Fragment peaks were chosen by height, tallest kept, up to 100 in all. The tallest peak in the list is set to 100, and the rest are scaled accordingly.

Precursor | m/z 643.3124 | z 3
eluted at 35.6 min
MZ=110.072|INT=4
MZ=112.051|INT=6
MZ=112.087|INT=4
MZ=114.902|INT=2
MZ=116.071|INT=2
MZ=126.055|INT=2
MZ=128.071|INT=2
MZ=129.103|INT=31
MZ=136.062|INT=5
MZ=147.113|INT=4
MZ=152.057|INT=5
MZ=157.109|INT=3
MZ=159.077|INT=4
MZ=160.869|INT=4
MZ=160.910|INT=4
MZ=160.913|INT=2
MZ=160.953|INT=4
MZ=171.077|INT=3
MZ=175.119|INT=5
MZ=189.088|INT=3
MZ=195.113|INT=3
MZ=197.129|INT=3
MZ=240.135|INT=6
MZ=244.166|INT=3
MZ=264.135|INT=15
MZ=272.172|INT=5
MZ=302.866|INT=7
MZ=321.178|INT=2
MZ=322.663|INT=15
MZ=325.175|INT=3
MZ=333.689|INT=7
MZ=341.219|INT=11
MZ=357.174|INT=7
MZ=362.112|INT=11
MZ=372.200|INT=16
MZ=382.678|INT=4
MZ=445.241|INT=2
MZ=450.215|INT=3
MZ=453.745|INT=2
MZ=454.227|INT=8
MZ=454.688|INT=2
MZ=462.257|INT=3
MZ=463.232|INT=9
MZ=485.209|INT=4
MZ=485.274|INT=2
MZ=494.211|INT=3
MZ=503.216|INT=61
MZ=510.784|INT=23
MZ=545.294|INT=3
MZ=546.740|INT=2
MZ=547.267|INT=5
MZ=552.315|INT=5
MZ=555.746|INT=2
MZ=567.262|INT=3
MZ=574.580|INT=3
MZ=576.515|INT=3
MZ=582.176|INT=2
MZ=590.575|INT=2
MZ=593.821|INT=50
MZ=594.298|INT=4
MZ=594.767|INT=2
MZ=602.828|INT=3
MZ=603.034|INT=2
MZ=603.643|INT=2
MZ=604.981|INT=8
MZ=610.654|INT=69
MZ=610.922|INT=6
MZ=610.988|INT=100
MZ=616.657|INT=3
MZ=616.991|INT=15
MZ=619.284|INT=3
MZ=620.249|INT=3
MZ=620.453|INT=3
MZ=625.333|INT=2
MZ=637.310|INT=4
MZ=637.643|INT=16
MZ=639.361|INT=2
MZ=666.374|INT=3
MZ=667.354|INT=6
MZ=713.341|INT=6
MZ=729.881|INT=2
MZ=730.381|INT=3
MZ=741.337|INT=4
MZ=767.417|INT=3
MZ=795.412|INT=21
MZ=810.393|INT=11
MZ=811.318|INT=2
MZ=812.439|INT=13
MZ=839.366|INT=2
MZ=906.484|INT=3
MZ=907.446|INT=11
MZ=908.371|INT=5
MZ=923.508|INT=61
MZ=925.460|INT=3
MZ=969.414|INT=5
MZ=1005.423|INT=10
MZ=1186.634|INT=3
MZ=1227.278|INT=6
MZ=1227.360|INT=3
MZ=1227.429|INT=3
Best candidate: RTNPPTQKPPS[+79.9663]PPMSGR (99%)
Modifications: phosphorylation on S11
Monoisotopic mass: 1926.9135 Da
Precursor mass error: +1.0 ppm
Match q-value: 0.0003
Source protein: Abl interactor 1 (ABI1, Q8IZP0)
Species: Homo sapiens
Neutral mass: 1926.915 Da
Peptide ends: one end was not made by the enzyme
Stretches of unproven order: R1-N3, P4-T6, M14-G16
Interpreted peaks: [(112.087, "imm. R-NH3"), (157.109, "y1-H2O"), (175.119, "y1"), (195.113, "internal PP"), (322.663, "y6(2+)"), (325.175, "b6-H2O(2+)"), (357.174, "y7-H3PO4(2+)"), (362.112, "internal PPS[+79.9663]"), (372.200, "b3"), (450.215, "y4"), (453.745, "b8-NH3(2+)"), (454.227, "y9-H3PO4(2+)"), (454.688, "y8(2+)"), (462.257, "b8(2+)"), (494.211, "y9-H2O(2+)"), (503.216, "y9(2+)"), (510.784, "b9(2+)"), (547.267, "y5"), (552.315, "internal PPTQK"), (567.262, "y10(2+)"), (593.821, "b11-H3PO4(2+)"), (610.654, "prec-H3PO4(3+)"), (610.988, "prec-H3PO4(3+) 13C"), (637.310, "prec-H2O(3+)"), (637.643, "prec-NH3(3+)"), (639.361, "a6"), (667.354, "b6"), (713.341, "y7-H3PO4"), (729.881, "y14-H3PO4(2+)"), (730.381, "y14-H3PO4(2+) 13C"), (767.417, "a7"), (795.412, "b7"), (810.393, "y8-H3PO4"), (811.318, "y7"), (906.484, "b8-NH3"), (907.446, "y9-H3PO4"), (908.371, "y8"), (923.508, "b8"), (1005.423, "y9"), (1186.634, "b11-H3PO4")]

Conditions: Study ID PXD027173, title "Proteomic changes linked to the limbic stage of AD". In terms of species, the sample is from Homo sapiens. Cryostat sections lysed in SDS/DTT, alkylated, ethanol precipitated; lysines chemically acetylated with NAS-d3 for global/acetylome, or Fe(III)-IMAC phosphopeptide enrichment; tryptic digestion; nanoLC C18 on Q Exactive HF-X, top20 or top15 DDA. Digestion: trypsin. The method of fragmentation was HCD.